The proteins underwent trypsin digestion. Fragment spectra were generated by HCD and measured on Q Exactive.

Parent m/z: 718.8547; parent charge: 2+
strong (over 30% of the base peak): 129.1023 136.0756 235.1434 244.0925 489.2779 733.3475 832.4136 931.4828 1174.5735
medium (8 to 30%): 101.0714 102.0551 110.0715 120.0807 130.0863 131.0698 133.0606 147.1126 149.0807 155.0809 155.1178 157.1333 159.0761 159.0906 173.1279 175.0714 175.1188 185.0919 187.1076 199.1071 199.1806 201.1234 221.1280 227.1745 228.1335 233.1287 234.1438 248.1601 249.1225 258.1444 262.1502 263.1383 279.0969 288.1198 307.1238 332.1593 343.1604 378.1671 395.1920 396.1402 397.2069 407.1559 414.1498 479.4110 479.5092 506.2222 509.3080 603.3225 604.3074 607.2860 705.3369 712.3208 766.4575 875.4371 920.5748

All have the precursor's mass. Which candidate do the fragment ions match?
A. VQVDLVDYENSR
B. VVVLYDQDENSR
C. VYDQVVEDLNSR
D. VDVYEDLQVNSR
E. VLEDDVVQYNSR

Answer: C

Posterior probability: 0.99
Fragment annotation:
175.1188  y1
262.1502  y2
489.2779  y4
604.3074  y5
733.3475  y6
832.4136  y7
931.4828  y8
1174.5735  y10
263.1383  b2
378.1671  b3
506.2222  b4
235.1434  a2
343.1604  int. DQV
407.1559  int. YDQ
101.0714  imm(Q)
102.0551  imm(E)
136.0756  imm(Y)